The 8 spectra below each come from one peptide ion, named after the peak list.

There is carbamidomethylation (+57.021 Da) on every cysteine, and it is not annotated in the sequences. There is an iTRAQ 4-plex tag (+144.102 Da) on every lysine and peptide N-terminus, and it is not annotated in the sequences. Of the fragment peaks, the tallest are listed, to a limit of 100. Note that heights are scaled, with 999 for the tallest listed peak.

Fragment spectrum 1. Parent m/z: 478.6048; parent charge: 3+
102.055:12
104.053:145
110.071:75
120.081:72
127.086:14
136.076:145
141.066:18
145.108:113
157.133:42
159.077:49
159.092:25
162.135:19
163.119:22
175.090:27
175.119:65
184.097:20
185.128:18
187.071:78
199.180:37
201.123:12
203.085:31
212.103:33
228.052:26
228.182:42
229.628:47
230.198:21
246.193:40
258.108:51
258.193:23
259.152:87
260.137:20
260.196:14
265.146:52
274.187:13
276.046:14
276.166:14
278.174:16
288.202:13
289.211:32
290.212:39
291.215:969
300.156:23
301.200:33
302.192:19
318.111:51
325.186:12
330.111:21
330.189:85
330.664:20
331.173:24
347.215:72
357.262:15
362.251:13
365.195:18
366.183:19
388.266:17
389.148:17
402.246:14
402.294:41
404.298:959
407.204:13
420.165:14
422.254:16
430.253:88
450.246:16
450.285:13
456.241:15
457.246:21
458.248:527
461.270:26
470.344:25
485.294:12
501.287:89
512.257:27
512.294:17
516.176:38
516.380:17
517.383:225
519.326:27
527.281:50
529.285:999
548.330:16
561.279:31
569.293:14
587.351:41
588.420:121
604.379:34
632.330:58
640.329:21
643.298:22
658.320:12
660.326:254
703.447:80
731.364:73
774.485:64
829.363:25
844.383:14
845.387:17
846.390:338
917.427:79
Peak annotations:
immonium M	104.053
intact tag	145.108
int AL-CO	157.133
int AD-CO	159.077
int AM-CO	175.090
int AL	185.128
int AD	187.071
int AM	203.085
int ADA	258.108
b1	259.152
y1-NH3	274.187
y1	291.215
int DAL	300.156
a2	302.192
int MAD	318.111
b2	330.189
int AMAD	389.148
y2	404.298
a3	430.253
b3	458.248
a4	501.287
b4-NH3	512.257
y3	517.383
b4	529.285
y4	588.420
a5	632.330
b5-NH3	643.298
b5	660.326
y5	703.447
b6	731.364
y6	774.485
b7-NH3	829.363
b7	846.390
b8	917.427
Putative IDs:
* NAQAMADALLK (99%)
Matched intensity: 76%
Bond coverage: 10 of 10

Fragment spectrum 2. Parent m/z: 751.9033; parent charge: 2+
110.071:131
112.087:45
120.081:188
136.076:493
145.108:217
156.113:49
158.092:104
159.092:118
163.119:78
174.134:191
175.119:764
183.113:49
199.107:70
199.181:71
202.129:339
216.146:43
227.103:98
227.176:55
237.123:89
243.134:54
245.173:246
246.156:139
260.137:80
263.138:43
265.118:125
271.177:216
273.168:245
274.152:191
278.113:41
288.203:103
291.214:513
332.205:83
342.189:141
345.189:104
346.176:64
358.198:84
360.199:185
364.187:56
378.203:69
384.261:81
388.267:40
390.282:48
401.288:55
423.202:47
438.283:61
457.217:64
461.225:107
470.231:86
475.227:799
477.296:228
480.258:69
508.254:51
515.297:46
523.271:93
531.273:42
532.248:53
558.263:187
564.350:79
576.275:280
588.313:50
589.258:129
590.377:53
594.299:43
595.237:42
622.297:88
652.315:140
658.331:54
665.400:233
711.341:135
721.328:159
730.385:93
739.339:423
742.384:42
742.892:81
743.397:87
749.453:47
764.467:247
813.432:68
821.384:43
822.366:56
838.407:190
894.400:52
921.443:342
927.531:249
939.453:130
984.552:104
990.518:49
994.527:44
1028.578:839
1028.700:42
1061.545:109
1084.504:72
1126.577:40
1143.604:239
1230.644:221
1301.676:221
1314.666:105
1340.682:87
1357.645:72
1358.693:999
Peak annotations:
immonium R-NH3	112.087
immonium Y	136.076
intact tag	145.108
y1-NH3	158.092
a1	174.134
y1	175.119
int LI-CO	199.181
b1	202.129
int LI	227.176
int TY-CO	237.123
a2	245.173
int YV	263.138
int TY	265.118
y2-NH3	271.177
b2	273.168
y2	288.203
a3	332.205
b3-H2O	342.189
int TYV-H2O	346.176
b3	360.199
int TYV	364.187
int TYL	378.203
y3-NH3	384.261
y3	401.288
b4-H2O	457.217
b4	475.227
b5-H2O	558.263
y4	564.350
b5	576.275
y5	665.400
a6	711.341
b6-H2O	721.328
b6	739.339
p-H2O²⁺	742.892
p-H2O²⁺ isotope	743.397
y6	764.467
b7	838.407
b8-H2O	921.443
y7	927.531
b8	939.453
y8	1028.578
b9-H2O	1084.504
y9-NH3	1126.577
y9	1143.604
y10	1230.644
y11	1301.676
Putative IDs:
* GASDTYVTYLIR (99%)
Matched intensity: 63%
Bond coverage: 11 of 11

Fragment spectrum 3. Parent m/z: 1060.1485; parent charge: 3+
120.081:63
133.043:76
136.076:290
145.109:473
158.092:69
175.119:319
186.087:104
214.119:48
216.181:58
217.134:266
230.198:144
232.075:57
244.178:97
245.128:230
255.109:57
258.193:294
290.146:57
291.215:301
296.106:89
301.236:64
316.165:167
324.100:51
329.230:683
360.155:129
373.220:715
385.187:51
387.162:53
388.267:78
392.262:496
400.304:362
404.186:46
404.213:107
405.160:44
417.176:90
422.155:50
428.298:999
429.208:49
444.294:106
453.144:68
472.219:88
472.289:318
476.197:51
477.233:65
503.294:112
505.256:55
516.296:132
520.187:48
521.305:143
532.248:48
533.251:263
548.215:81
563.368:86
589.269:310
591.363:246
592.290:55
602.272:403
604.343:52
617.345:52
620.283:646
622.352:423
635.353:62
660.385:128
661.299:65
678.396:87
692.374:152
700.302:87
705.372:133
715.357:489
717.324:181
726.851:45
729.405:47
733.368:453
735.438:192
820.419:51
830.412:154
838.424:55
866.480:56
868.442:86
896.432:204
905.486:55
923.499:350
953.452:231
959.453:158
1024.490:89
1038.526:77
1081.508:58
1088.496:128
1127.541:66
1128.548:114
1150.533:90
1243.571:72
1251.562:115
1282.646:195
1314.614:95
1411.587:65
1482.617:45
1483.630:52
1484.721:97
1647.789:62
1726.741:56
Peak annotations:
immonium F	120.081
immonium C(cam)	133.043
immonium Y	136.076
intact tag	145.109
y1-NH3	158.092
y1	175.119
int GAG	186.087
a1	216.181
b1	244.178
y2	290.146
int APF	316.165
y3-NH3	387.162
y3	404.186
b2	404.213
int YEE	422.155
int CYE	453.144
int PFAC	476.197
a3	505.256
y4	532.248
b3	533.251
y5	589.269
a4	592.290
b4-H2O	602.272
b4	620.283
y6-NH3	700.302
a5	705.372
b5-H2O	715.357
y6	717.324
b5	733.368
y7	830.412
b6	896.432
b7	953.452
y8	959.453
b8	1024.490
b9	1081.508
y9	1088.496
b10-H2O	1150.533
y10	1251.562
y11	1411.587
y12	1482.617
y12 isotope	1483.630
y14	1726.741
Putative IDs:
* VCESIYGAGSVNAPFACYEEIQGQNDR (99%)
Matched intensity: 42%
Bond coverage: 22 of 26

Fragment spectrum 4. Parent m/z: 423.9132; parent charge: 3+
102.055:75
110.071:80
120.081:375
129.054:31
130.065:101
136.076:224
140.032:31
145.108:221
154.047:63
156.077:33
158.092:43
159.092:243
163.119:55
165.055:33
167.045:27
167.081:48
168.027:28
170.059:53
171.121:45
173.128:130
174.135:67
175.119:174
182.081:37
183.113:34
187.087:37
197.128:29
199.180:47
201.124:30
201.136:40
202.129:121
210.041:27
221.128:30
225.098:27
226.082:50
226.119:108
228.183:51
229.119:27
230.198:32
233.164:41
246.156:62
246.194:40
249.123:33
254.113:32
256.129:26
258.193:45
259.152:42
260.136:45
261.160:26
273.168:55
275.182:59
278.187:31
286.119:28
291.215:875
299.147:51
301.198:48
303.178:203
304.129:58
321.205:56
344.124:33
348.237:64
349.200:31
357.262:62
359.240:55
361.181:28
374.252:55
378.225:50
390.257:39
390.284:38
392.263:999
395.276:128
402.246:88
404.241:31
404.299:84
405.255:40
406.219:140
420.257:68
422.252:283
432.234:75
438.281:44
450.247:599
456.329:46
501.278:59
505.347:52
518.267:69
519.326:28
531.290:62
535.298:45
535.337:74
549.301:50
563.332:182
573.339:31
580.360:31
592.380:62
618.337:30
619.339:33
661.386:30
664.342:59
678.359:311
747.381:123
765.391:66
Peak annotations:
immonium F	120.081
intact tag	145.108
int SI-CO	173.128
a1	174.135
int SI-H2O	183.113
int SI	201.124
b1	202.129
int TF-CO	221.128
int LD	229.119
int FL-CO	233.164
int TF	249.123
int FL	261.160
a2	275.182
y1	291.215
b2	303.178
y2-H2O	374.252
y2	392.263
a3	422.252
b3-H2O	432.234
b3	450.247
y3	505.347
a4	535.337
b4	563.332
y4	592.380
b5	678.359
b6-H2O	747.381
b6	765.391
Putative IDs:
* GTFLDSITK (99%)
Matched intensity: 56%
Bond coverage: 8 of 8

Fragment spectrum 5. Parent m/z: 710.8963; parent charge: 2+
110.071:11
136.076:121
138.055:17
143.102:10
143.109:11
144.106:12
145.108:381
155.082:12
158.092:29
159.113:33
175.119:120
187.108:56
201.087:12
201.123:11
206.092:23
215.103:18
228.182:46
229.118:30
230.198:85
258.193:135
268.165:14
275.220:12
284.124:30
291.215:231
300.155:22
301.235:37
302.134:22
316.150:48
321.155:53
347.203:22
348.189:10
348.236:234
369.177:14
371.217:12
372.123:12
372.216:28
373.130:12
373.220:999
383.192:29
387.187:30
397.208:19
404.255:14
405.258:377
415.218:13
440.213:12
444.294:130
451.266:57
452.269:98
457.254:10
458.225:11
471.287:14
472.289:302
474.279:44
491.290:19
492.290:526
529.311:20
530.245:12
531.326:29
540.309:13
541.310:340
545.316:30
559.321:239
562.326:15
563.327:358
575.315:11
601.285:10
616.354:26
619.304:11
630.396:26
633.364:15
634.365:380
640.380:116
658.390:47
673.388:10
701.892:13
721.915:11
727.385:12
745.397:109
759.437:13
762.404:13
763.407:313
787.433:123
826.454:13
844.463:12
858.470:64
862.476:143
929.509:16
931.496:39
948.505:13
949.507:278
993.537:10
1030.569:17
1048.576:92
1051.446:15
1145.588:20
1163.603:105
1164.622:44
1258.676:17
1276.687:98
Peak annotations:
intact tag	145.108
int VS-CO	159.113
int VS	187.108
int EA	201.087
int VE-CO	201.123
int DV	215.103
int VE	229.118
a1	230.198
b1	258.193
int DVS-H2O	284.124
y1	291.215
int VEA	300.155
int DVS	302.134
int SVE	316.150
y2	348.236
b2	373.220
int SVEA	387.187
y3	405.258
int VSVE	415.218
a3	444.294
b3	472.289
y4-H2O	474.279
y4	492.290
a4	531.326
b4-H2O	541.310
y5-H2O	545.316
b4	559.321
y5	563.327
y6-H2O	616.354
a5	630.396
y6	634.365
b5-H2O	640.380
b5	658.390
p-H2O²⁺	701.892
y7-H2O	745.397
a6	759.437
y7	763.407
b6	787.433
y8-H2O	844.463
b7	858.470
y8	862.476
b8	929.509
y9-H2O	931.496
y9	949.507
y10-H2O	1030.569
y10	1048.576
y11-H2O	1145.588
y11	1163.603
Putative IDs:
* IDVSVEAASGGK (99%)
Matched intensity: 84%
Bond coverage: 11 of 11

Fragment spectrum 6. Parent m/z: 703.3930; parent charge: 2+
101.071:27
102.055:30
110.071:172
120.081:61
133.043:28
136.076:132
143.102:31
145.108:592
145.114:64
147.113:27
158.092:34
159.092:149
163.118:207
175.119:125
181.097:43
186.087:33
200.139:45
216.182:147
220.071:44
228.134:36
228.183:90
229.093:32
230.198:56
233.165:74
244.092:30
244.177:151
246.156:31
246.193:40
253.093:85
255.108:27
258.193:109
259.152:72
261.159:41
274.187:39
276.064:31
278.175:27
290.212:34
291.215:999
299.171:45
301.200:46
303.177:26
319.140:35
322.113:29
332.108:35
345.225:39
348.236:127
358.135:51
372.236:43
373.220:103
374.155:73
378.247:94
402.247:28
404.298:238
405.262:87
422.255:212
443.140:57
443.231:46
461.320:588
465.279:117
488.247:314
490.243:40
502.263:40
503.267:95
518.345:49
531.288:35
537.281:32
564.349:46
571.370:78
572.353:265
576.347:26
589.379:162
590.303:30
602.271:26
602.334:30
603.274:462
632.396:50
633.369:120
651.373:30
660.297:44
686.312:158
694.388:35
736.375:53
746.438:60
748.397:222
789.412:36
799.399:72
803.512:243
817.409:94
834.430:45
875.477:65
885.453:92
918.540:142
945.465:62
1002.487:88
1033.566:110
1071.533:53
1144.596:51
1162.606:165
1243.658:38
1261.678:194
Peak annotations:
immonium Q	101.071
immonium E	102.055
intact tag	145.108
int QG-CO	158.092
int QG	186.087
a1	216.182
b1	244.177
y1-NH3	274.187
y1	291.215
int LQG	299.171
int DDT	332.108
a2	345.225
b2	373.220
y2	404.298
y3	461.320
b3	488.247
y4-H2O	571.370
y4-NH3	572.353
y4	589.379
b4	603.274
b5-H2O	686.312
p-H2O²⁺	694.388
a6	789.412
b6-H2O	799.399
y6	803.512
b6	817.409
y7	918.540
b7	945.465
b8	1002.487
y8	1033.566
y9-H2O	1144.596
y9	1162.606
Putative IDs:
* VEDDTLQGLK (99%)
Matched intensity: 55%
Bond coverage: 8 of 9

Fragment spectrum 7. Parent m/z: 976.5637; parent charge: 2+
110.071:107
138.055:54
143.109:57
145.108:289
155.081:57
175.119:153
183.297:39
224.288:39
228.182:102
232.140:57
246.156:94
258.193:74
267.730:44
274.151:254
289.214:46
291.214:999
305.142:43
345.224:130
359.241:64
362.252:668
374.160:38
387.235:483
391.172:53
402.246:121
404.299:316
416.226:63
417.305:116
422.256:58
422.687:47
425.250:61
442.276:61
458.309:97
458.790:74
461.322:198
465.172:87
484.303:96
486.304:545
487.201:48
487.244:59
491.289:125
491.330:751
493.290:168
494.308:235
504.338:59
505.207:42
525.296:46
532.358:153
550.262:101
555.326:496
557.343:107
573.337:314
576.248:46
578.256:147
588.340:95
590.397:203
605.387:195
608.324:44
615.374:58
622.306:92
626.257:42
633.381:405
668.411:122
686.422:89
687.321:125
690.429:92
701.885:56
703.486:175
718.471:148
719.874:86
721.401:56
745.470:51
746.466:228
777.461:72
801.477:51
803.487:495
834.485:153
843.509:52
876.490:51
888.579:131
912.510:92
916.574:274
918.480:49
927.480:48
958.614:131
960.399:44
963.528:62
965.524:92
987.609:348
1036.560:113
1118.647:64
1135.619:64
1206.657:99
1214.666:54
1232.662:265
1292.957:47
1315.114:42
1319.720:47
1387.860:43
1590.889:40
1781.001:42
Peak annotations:
intact tag	145.108
y1	291.214
y2-NH3	345.224
y2	362.252
b1	417.305
y3	461.322
b2	504.338
y4	532.358
b9²⁺	588.340
a3	605.387
b3-H2O	615.374
b3	633.381
y6	690.429
b12-H2O²⁺	701.885
a4	718.471
b4	746.466
y7	777.461
b5	803.487
y8	834.485
a6	888.579
b6	916.574
y9	965.524
b7	987.609
y10	1036.560
b8	1118.647
y12	1206.657
b11	1319.720
b14	1590.889
Putative IDs:
* KSEIGIAMGSGTAVAK (99%)
Matched intensity: 41%
Bond coverage: 15 of 15

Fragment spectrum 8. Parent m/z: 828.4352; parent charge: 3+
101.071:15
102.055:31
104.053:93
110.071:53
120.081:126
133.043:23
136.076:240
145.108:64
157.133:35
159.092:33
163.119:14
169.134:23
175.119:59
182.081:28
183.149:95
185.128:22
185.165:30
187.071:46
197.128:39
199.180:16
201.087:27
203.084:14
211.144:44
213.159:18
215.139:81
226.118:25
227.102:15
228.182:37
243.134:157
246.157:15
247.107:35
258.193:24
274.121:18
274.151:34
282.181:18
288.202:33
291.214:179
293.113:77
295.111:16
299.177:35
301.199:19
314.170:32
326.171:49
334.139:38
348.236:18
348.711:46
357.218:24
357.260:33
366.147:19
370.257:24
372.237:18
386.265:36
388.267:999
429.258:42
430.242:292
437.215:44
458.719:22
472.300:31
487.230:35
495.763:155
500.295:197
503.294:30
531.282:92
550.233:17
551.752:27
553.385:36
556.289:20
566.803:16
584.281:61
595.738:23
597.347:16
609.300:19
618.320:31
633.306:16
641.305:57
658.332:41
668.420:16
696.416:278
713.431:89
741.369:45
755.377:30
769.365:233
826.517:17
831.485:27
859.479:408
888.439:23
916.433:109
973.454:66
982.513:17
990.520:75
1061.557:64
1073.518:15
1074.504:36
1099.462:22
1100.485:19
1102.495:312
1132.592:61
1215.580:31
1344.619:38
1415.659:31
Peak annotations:
immonium Q	101.071
immonium E	102.055
immonium F	120.081
immonium Y	136.076
intact tag	145.108
int AI-CO	157.133
int LP-CO	183.149
int AI	185.128
int GE	187.071
int EA	201.087
int LP	211.144
int EI-CO	215.139
int EI	243.134
a1	246.157
b1	274.151
y1	291.214
int IEA	314.170
int PID	326.171
int FGE	334.139
y5²⁺	357.218
y2-H2O	370.257
y2	388.267
b2	437.215
y3	503.294
a3	556.289
b3	584.281
b4	641.305
y5	713.431
a5	741.369
b5	769.365
y6	826.517
a6	888.439
b6	916.433
b7	973.454
a8	1074.504
b8	1102.495
b9	1215.580
b10	1344.619
b11	1415.659
Putative IDs:
* EYFGQFGEIEAIELPIDPK (99%)
Matched intensity: 54%
Bond coverage: 16 of 18

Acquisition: Species: Mus musculus. enzyme=trypsin. MS instrument: Q Exactive.